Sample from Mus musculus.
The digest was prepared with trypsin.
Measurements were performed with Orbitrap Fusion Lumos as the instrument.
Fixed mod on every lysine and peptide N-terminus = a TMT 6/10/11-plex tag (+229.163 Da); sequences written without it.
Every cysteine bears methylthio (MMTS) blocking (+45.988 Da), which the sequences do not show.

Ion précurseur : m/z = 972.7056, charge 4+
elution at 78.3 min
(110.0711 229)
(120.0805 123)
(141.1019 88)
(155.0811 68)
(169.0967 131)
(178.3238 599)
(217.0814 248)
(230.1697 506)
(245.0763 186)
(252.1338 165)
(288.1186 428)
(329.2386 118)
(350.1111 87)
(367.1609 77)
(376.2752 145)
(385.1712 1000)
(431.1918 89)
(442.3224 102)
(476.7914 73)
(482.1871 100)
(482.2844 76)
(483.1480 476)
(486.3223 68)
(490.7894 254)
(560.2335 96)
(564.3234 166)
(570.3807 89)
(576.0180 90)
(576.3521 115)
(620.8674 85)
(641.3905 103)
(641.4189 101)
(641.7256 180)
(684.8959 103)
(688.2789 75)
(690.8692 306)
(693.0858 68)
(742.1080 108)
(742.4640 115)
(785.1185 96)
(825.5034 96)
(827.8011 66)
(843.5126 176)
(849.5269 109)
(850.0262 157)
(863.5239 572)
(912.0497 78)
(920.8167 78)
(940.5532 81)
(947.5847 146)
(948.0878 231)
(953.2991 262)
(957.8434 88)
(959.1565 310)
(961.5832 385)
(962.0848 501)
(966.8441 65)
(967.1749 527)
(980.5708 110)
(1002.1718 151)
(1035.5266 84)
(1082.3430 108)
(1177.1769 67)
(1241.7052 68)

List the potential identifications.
{"VIQATTHFLQKPVPGFEECEDEVTSDPAT(ph)D": 0.99}

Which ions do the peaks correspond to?
385.1712 y(4)-H3PO4; 863.5239 b(11)++; 230.1697 cleaved tag; 962.0848 b(13)++ M+1; 483.1480 y(4); 288.1186 y(3)-H3PO4; 961.5832 b(13)++; 490.7894 b(7)++; 217.0814 y(2)-H3PO4; 110.0711 H immonium; 245.0763 internal ED; 641.7256 b(13)+++ M+1; 843.5126 b(6); 564.3234 b(8)++; 169.0967 internal PA; 120.0805 F immonium; 329.2386 b(1); 742.4640 b(5); 576.3521 b(11)+++ M+1; 980.5708 b(7); 641.3905 b(13)+++; 684.8959 b(10)++; 442.3224 b(2); 641.4189 b(4); 560.2335 internal PGFEE; 825.5034 b(6)-H2O; 576.0180 b(11)+++; 570.3807 b(3); 431.1918 internal PGFE; 141.1019 internal PA-CO; 350.1111 internal PAT(ph); 620.8674 b(9)++; 912.0497 b(12)++; 688.2789 y(7)-H3PO4; 155.0811 internal PG; 486.3223 internal QK; 827.8011 b(18)+++

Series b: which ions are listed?
b1, b2, b3, b4, b5, b6, b7, b8, b9, b10, b11, b12, b13 and b18.

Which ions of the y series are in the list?
y4.